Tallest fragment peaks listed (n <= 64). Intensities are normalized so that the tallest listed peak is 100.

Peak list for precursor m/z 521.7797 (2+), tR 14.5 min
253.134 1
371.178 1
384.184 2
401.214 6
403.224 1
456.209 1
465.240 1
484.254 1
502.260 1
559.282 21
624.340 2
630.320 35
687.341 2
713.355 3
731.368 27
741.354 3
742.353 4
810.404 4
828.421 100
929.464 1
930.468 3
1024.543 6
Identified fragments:
y(3)	401.21
y(4)	502.26
y(5)	559.28
y(6)	630.32
y(7)	731.37
y(8)	828.42
y(9)	929.46
y(9)++	465.24
y(3)-NH3	384.18
y(4)-H2O	484.25
y(7)-H2O	713.36
y(8)-H2O	810.40
b(7)-H2O	624.34
Best match: LTPTAGTPER - 0.99
Modifications: none; Monoisotopic mass: 1041.5455 Da; Precursor mass error: -0.6 ppm; Cleavages seen: 7 of 9; From protein: glutathione transferase (CCNA_02936, A0A0H3CAC6); Protein positions: 82-91; Order not fixed by the main ion series: P8-R10

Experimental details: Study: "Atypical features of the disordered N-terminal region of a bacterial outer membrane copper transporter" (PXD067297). The biological material was derived from Caulobacter vibrioides NA1000. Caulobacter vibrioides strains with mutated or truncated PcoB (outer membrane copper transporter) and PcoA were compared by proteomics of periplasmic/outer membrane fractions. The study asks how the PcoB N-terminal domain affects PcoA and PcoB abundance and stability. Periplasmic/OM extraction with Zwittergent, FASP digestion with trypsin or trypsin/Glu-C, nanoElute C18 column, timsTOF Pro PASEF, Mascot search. Sample details: strain: NA1000; medium: PYE. Proteins were subjected to digestion with trypsin. Acquired on timsTOF Pro.